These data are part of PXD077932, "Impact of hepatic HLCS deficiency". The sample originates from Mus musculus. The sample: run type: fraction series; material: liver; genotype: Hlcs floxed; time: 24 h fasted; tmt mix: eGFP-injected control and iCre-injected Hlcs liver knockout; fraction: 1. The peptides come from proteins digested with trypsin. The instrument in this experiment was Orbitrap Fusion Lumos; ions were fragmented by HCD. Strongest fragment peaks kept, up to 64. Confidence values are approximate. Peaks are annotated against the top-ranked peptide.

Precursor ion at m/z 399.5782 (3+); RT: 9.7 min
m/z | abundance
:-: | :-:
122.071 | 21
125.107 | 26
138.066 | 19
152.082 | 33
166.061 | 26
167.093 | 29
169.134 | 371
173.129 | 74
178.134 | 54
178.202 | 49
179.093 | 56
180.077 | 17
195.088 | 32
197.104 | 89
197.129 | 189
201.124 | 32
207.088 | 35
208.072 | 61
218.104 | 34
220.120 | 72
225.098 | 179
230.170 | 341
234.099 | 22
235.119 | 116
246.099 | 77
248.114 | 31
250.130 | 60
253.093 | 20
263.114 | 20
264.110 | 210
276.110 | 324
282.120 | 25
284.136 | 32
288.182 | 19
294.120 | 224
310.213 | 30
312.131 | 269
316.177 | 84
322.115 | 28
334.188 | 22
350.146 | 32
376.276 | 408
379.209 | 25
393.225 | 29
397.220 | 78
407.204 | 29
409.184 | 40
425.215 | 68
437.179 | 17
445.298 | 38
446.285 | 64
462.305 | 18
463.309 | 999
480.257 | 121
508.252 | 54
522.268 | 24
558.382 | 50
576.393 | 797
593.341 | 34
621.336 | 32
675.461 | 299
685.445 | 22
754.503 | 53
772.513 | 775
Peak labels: 376.28 y1, 463.31 y2, 576.39 y3, 675.46 y4, 772.51 y5, 201.12 b2, 425.22 b4, 522.27 b5, 621.34 b6, 445.30 y2-H2O, 446.29 y2-NH3, 558.38 y3-H2O, 754.50 y5-H2O, 407.20 b4-H2O, 173.13 a2, 397.22 a4, 593.34 a6, 169.13 internal-PV-CO, 197.10 internal-SH-CO, 197.13 internal-PV, 207.09 internal-SH-H2O, 225.10 internal-SH, 235.12 internal-HP, 294.12 internal-SSH-H2O, 310.21 internal-PVL, 312.13 internal-SSH, 334.19 internal-HPV, 409.18 internal-SSHP, 230.17 whole tag
Candidate sequences:
1. LSSHPVLSK(tmt): high
Modifications: a TMT 6/10/11-plex tag on K9
Formula: C51[13C]4H94N13[15N]O15
Precursor error: +0.0 ppm
Explained intensity: 76%
Stretches of unproven order: L1-S2, S3-H4